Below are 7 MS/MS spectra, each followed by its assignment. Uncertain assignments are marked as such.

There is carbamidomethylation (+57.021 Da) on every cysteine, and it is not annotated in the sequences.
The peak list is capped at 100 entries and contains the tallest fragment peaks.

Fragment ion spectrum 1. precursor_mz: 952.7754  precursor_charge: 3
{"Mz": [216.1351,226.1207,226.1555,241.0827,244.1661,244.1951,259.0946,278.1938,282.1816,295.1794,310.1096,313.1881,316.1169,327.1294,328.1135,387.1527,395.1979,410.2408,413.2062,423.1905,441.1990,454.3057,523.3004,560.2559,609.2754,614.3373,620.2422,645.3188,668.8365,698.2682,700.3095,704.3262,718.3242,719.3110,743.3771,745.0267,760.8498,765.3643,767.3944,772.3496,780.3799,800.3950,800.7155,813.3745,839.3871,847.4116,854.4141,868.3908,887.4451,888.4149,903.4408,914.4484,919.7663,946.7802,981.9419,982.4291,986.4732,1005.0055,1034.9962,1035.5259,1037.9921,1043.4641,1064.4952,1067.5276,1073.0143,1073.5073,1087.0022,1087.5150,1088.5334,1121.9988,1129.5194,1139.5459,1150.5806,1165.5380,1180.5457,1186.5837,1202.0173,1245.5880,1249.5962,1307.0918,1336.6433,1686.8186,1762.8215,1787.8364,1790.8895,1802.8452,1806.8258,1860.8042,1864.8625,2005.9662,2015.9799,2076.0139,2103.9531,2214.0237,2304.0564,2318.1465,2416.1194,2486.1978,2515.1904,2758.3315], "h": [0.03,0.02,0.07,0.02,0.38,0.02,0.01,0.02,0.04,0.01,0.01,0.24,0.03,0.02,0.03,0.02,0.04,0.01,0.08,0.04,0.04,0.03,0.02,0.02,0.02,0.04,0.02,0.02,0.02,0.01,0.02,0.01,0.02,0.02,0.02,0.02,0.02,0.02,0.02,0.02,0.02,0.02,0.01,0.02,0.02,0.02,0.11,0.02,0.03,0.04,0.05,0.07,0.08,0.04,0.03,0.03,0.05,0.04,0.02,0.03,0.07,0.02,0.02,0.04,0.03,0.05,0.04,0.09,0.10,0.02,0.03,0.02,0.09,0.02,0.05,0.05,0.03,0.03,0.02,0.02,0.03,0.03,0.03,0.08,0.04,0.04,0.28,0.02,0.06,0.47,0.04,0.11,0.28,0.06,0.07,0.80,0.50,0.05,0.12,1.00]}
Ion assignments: {"internal SK": 216.1351, "y2-H2O": 226.1555, "b2": 241.0827, "y2": 244.1661, "internal EE": 259.0946, "internal PSK-H2O": 295.1794, "internal PSK": 313.1881, "b3": 328.1135, "internal PSKP": 410.2408, "a4": 413.2062, "b4-H2O": 423.1905, "b4": 441.1990, "y4": 454.3057, "y5": 614.3373, "b12++": 668.8365, "y6": 743.3771, "y13++": 760.8498, "b15-H3PO4++": 800.3950, "y15-H3PO4++": 847.4116, "y7-H2O": 854.4141, "parent-H2O+++": 946.7802, "y18-H2O++": 1043.4641, "y19-H3PO4++": 1067.5276, "b20-H3PO4++": 1073.0143, "b20-H3PO4++ M+1": 1073.5073, "b20++": 1121.9988, "b11": 1180.5457, "b21++": 1202.0173, "b23++": 1307.0918, "b12": 1336.6433, "b16-H3PO4": 1686.8186, "y18-H3PO4": 2005.9662, "b19-H3PO4": 2015.9799, "y18": 2103.9531, "y19-H2O": 2214.0237, "y21-H3PO4": 2318.1465, "y21": 2416.1194, "b23-H3PO4": 2515.1904}
Assignment: (pyro)-QESIPSKPSQDRPPS(ph)SSLEECPIPK
Certainty: 80%
Other contenders: (pyro)-QESIPSKPSQDRPPSS(ph)SLEECPIPK 10%; (pyro)-QESIPSKPSQDRPPSSS(ph)LEECPIPK 10%
The site of the modification is ambiguous.
From protein: Guanine nucleotide exchange protein SMCR8 (SMCR8, Q8TEV9)

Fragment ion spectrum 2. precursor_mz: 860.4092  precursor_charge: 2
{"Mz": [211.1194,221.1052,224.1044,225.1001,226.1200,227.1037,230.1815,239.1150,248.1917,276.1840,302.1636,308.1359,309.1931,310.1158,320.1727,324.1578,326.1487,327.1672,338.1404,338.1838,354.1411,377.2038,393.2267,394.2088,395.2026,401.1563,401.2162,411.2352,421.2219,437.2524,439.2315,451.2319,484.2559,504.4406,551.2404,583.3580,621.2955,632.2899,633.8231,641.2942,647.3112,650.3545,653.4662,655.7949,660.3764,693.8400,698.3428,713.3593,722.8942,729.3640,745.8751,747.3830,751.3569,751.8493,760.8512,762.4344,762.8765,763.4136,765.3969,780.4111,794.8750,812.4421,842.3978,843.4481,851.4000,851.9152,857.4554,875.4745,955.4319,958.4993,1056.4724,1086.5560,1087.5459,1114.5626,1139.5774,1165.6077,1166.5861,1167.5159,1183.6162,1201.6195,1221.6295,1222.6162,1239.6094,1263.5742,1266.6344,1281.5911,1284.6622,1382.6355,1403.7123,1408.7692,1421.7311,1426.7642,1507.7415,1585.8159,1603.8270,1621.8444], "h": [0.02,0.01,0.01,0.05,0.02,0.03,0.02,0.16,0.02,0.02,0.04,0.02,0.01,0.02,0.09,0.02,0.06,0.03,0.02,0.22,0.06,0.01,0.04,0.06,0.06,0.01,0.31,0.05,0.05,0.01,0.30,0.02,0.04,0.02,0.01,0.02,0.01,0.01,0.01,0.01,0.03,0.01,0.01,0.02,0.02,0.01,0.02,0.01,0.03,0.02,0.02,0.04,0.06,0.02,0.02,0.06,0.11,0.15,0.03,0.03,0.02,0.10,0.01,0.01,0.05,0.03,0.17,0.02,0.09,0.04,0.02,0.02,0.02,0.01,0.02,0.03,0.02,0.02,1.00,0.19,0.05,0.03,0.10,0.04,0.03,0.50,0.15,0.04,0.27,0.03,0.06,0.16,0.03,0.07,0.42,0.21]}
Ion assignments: {"internal HT-CO": 211.1194, "internal HT-H2O": 221.1052, "internal SH": 225.1001, "internal PQ": 226.1200, "internal PE": 227.1037, "internal HT": 239.1150, "internal SHT-H2O": 308.1359, "b3-H2O": 320.1727, "internal SHT": 326.1487, "internal TPQ": 327.1672, "b3": 338.1838, "y3": 401.2162, "a4": 411.2352, "b4-H2O": 421.2219, "b4": 439.2315, "y4-H3PO4": 484.2559, "y10-H2O++": 632.2899, "y10++": 641.2942, "b6-NH3": 647.3112, "b7-H2O": 747.3830, "b7": 765.3969, "parent-H2O++": 851.4000, "y7-H3PO4": 857.4554, "y7": 955.4319, "b9-NH3": 958.4993, "y8": 1056.4724, "y9-H3PO4": 1086.5560, "y9-NH3": 1167.5159, "y10-H3PO4": 1183.6162, "b11-H3PO4": 1221.6295, "y10-H2O": 1263.5742, "y10": 1281.5911, "y11-H3PO4": 1284.6622, "y11": 1382.6355, "y12-H3PO4": 1421.7311}
Assignment: ISHTPQTPLYT(ph)PER
Certainty: 99%
Calculated mass: 1718.8029 Da; From protein: Treslin (TICRR, Q7Z2Z1)

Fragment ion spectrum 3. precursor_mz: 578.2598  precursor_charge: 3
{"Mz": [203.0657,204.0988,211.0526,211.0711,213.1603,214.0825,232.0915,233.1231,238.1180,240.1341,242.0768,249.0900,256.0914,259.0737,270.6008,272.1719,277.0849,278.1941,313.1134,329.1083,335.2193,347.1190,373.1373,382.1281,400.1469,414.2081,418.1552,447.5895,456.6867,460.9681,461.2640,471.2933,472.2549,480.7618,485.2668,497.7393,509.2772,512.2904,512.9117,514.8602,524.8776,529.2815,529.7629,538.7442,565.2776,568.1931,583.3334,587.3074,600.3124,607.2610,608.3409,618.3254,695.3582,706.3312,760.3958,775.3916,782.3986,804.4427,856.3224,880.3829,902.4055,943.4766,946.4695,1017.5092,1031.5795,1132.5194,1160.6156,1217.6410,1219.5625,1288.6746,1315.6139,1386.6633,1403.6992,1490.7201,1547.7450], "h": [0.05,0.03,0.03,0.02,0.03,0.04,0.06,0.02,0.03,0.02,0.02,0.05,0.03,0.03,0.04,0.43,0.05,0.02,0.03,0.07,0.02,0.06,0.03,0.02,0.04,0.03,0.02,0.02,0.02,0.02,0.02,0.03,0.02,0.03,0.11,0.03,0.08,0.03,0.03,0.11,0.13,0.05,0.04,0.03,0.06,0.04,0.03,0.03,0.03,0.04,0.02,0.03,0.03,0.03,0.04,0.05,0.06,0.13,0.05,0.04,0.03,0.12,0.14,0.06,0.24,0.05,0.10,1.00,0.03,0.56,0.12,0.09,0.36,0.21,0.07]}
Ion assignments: {"internal SD": 203.0657, "a3": 204.0988, "b3-H2O": 214.0825, "b3": 232.0915, "y2": 272.1719, "b4-H2O": 329.1083, "b4": 347.1190, "internal DAGE": 373.1373, "b5-H2O": 400.1469, "internal GEAR": 414.2081, "b5": 418.1552, "y5-H3PO4": 509.2772, "y9++": 529.7629, "y10++": 565.2776, "y5": 607.2610, "y8-H3PO4": 804.4427, "y8": 902.4055, "y10-H3PO4": 1031.5795, "y11-H3PO4": 1160.6156, "y12-H3PO4": 1217.6410, "y13-H3PO4": 1288.6746, "y12": 1315.6139, "y13": 1386.6633, "y14-H3PO4": 1403.6992, "y15-H3PO4": 1490.7201, "y16-H3PO4": 1547.7450}
Assignment: SGSDAGEARPPTPAS(ph)PR
Certainty: 98%
Calculated mass: 1731.7577 Da; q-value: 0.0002; From protein: Signal-induced proliferation-associated protein 1 (SIPA1, Q96FS4)

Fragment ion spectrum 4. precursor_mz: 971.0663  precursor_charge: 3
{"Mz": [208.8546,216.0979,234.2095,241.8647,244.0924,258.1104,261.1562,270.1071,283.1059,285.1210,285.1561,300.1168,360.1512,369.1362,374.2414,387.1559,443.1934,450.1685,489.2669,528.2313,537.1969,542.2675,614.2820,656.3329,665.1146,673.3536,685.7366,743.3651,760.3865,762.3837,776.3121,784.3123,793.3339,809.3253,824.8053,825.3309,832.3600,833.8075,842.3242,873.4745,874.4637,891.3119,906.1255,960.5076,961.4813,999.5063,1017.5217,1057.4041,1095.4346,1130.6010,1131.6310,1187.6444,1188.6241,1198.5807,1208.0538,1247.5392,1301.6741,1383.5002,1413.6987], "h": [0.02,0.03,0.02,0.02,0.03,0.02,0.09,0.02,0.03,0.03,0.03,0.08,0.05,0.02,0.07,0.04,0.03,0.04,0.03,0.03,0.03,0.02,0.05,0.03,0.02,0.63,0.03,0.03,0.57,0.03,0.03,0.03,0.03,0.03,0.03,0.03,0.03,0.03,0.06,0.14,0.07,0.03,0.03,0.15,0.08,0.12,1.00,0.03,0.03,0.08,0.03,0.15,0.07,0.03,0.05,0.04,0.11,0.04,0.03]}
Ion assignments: {"internal SQ": 216.0979, "internal EN": 244.0924, "internal EQ": 258.1104, "y2": 261.1562, "b3-H2O": 285.1210, "internal NGL": 285.1561, "b4": 360.1512, "y3": 374.2414, "b5-H2O": 443.1934, "y4": 489.2669, "y6-NH3": 656.3329, "y6": 673.3536, "y7-NH3": 743.3651, "y7": 760.3865, "b16-H3PO4++": 842.3242, "y8": 873.4745, "b16++": 891.3119, "y9": 960.5076, "y10-H2O": 999.5063, "y10": 1017.5217, "b10": 1057.4041, "y11": 1130.6010, "y12": 1187.6444, "y13": 1301.6741, "b13-H3PO4": 1383.5002, "y14-NH3": 1413.6987}
Assignment: SSQGTES(ph)GKDS(ph)EQENGLGSLSPSDLNK
Certainty: 40%
Other contenders: SSQGT(ph)ESGKDS(ph)EQENGLGSLSPSDLNK 20%; SSQGT(ph)ES(ph)GKDSEQENGLGSLSPSDLNK 10%; SS(ph)QGTESGKDS(ph)EQENGLGSLSPSDLNK 10%
The site of the modification is ambiguous.
From protein: Telomerase-binding protein EST1A (SMG6, Q86US8)

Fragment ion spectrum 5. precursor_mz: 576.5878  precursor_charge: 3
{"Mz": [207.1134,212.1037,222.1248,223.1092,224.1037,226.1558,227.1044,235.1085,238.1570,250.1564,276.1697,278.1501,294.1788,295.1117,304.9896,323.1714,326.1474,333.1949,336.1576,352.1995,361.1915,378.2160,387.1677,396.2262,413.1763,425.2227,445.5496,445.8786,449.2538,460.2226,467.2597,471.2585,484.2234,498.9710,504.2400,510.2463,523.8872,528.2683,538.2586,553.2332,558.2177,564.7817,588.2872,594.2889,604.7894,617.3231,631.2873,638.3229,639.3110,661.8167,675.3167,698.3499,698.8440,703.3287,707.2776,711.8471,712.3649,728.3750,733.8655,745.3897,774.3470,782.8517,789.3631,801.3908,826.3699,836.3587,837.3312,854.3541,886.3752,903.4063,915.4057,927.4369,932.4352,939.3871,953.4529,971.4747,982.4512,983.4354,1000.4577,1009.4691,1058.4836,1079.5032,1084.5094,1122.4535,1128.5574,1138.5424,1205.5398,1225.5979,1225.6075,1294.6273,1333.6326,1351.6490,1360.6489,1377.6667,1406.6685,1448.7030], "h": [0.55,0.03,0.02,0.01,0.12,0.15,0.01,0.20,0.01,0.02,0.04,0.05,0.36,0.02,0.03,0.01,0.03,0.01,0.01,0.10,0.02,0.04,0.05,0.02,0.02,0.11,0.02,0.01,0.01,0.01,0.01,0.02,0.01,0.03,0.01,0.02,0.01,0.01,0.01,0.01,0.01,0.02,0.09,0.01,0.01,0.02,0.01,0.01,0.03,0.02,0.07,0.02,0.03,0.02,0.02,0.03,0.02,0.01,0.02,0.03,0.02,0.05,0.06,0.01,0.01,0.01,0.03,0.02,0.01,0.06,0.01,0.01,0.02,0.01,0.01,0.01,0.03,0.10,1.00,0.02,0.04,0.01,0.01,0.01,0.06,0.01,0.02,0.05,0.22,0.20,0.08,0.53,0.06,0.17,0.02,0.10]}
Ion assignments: {"a2": 207.1134, "internal PN": 212.1037, "internal PK": 226.1558, "b2": 235.1085, "y2-H2O": 276.1697, "y2": 294.1788, "internal YM": 295.1117, "internal PNN": 326.1474, "b3": 336.1576, "internal PNNS": 413.1763, "y3": 425.2227, "y9++": 564.7817, "y4": 588.2872, "y10-NH3++": 604.7894, "y5": 675.3167, "y13-H3PO4++": 733.8655, "y13++": 782.8517, "y6": 789.3631, "y7-NH3": 886.3752, "y7": 903.4063, "y8-H2O": 982.4512, "y8-NH3": 983.4354, "y8": 1000.4577, "y9": 1128.5574, "y10": 1225.6075, "y11-H3PO4": 1294.6273}
Assignment: YATS(ph)PKPNNSYMFK
Certainty: 98%
Calculated mass: 1726.7426 Da; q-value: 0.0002; From protein: Protein FAM117B (FAM117B, Q6P1L5)

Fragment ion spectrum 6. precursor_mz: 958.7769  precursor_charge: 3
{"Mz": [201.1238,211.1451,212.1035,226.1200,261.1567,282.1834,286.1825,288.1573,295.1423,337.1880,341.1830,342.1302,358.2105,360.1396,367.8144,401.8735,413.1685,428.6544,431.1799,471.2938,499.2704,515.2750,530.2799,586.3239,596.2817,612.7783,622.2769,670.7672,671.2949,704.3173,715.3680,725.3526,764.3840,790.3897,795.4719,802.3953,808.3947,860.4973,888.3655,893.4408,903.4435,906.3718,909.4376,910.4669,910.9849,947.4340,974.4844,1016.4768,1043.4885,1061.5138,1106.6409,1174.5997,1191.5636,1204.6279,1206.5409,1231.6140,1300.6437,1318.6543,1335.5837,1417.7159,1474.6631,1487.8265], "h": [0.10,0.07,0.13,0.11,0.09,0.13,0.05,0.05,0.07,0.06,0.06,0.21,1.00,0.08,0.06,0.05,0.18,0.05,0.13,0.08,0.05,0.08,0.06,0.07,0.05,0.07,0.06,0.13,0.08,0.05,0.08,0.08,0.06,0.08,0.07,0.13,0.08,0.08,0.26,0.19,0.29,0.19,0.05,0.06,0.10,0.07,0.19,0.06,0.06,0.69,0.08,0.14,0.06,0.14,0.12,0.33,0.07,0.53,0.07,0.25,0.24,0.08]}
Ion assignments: {"a2": 201.1238, "internal IP": 211.1451, "internal PN": 212.1035, "y2": 261.1567, "a3": 288.1573, "y3-NH3": 341.1830, "y3": 358.2105, "b6-NH3++": 360.1396, "y4": 471.2938, "y5": 586.3239, "b12-H2O++": 670.7672, "y6": 715.3680, "b7-H3PO4": 725.3526, "y7": 802.3953, "y8": 903.4435, "b8-H3PO4": 906.3718, "y9": 974.4844, "y10": 1061.5138, "y11": 1174.5997, "y12": 1231.6140, "y13-H2O": 1300.6437, "y13": 1318.6543, "y14": 1417.7159}
Assignment: EVSS(ph)RPST(ph)PGLSVVSGISATSEDIPNK
Certainty: 20%
Other contenders: EVSSRPS(ph)T(ph)PGLSVVSGISATSEDIPNK 20%; EVS(ph)SRPST(ph)PGLSVVSGISATSEDIPNK 20%; EVSS(ph)RPSTPGLS(ph)VVSGISATSEDIPNK 10%
The site of the modification is ambiguous.

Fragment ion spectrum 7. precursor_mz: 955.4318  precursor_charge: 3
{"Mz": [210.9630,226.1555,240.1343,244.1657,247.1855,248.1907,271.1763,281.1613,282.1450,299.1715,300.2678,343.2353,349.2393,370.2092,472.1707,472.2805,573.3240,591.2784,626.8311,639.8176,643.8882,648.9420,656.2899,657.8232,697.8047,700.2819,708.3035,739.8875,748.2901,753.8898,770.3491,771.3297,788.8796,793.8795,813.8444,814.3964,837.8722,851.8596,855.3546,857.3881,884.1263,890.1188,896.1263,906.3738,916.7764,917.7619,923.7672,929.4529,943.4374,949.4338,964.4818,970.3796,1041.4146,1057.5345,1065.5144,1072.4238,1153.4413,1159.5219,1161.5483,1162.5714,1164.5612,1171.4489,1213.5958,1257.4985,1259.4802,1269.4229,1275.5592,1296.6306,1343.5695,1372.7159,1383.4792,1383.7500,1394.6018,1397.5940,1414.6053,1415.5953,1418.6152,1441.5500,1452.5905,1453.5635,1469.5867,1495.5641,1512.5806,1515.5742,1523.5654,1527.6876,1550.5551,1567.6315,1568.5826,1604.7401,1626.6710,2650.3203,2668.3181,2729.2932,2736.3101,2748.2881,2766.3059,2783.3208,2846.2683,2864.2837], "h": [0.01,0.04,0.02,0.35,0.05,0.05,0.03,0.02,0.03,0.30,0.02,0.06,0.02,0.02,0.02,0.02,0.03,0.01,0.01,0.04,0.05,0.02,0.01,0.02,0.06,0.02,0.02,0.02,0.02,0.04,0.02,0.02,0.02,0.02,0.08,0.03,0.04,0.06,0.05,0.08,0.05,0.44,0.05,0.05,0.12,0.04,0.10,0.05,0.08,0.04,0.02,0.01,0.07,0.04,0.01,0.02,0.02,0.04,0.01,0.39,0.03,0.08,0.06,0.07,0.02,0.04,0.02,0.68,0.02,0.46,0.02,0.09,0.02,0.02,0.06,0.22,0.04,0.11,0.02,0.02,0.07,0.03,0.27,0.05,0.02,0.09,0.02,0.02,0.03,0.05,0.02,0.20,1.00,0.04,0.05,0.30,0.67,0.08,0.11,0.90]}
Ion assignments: {"b11++": 656.2899, "b12-H3PO4++": 697.8047, "b7": 814.3964, "b14++": 851.8596, "parent-H2O+++": 949.4338, "y9": 964.4818, "b9": 1057.5345, "y10": 1065.5144, "y11": 1162.5714, "b11-H3PO4": 1213.5958, "y13": 1372.7159, "b12-H3PO4": 1394.6018, "b14-H3PO4": 1604.7401, "parent": 2864.2837}
Assignment: LREQGTESRS(ph)ST(ph)PLPTISSSAENTR
Certainty: 40%
Other contenders: LREQGTESRSS(ph)T(ph)PLPTISSSAENTR 30%; LREQGTES(ph)RSST(ph)PLPTISSSAENTR 10%
The site of the modification is ambiguous.
From protein: Lamina-associated polypeptide 2, isoform alpha (TMPO, P42166)

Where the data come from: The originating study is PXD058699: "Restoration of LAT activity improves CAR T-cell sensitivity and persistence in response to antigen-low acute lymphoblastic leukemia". Sample from Homo sapiens. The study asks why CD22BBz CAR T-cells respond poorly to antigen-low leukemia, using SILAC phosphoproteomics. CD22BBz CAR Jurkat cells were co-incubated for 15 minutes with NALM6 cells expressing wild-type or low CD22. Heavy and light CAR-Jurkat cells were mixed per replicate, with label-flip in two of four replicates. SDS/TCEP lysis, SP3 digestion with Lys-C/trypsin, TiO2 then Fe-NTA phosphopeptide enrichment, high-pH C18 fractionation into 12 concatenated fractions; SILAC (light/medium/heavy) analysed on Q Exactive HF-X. Protein cleavage by trypsin. Spectra from Q Exactive HF-X. These are deconvoluted peaks, so an ion of higher charge, the precursor included, can appear at its 1+ m/z.